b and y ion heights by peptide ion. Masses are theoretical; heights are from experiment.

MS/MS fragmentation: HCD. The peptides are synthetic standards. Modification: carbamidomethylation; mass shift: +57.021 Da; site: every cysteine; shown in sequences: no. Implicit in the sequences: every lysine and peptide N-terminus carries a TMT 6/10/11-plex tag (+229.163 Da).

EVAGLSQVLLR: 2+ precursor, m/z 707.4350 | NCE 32
	175.119|73% (y1)
	288.203|9% (y2)
	359.213|88% (b1)
	401.287|8% (y3)
	458.281|60% (b2)
	500.355|5% (y4)
	528.332|4% (y10++)
	529.318|40% (b3)
	586.340|28% (b4)
	628.414|7% (y5)
	699.424|72% (b5)
	715.446|26% (y6)
	786.456|24% (b6)
	828.530|8% (y7)
	885.552|59% (y8)
	914.514|66% (b7)
	956.589|91% (y9)
	1013.583|62% (b8)
	1055.657|100% (y10)
	1126.667|48% (b9)
	1239.751|36% (b10)

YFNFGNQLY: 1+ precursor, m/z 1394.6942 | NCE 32
	182.081|1% (y1)
	393.234|67% (b1)
	540.302|56% (b2)
	654.345|100% (b3)
	741.357|1% (y6)
	801.413|49% (b4)
	858.435|38% (b5)
	972.478|64% (b6)
	1100.536|69% (b7)
	1213.620|25% (b8)

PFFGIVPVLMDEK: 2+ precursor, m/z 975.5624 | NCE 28
	376.276|67% (y1)
	474.291|30% (b2)
	505.318|96% (y2)
	620.345|14% (y3)
	621.360|63% (b3)
	678.381|23% (b4)
	751.386|11% (y4)
	791.465|53% (b5)
	864.470|13% (y5)
	890.534|100% (b6)
	1060.591|68% (y7)
	1159.659|21% (y8)
	1329.765|16% (y10)
	1330.779|32% (b10)
	1445.806|12% (b11)

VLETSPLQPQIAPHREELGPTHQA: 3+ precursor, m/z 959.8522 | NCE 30
	218.114|14% (y2)
	329.239|21% (b1)
	355.172|36% (y3)
	442.323|14% (b2)
	553.273|14% (y5)
	571.365|21% (b3)
	610.294|29% (y6)
	672.413|21% (b4)
	686.342|21% (y12++)
	721.860|7% (y13++)
	723.378|14% (y7)
	759.445|79% (b5)
	890.958|43% (y16++)
	969.582|43% (b7)
	1060.056|7% (y19++)
	1078.089|29% (b17++)
	1097.640|100% (b8)
	1134.631|29% (b18++)
	1163.142|21% (b19++)
	1262.192|29% (b21++)
	1275.159|7% (y23++)
	1371.676|43% (y12)
	1442.714|14% (y13)
	1780.909|14% (y16)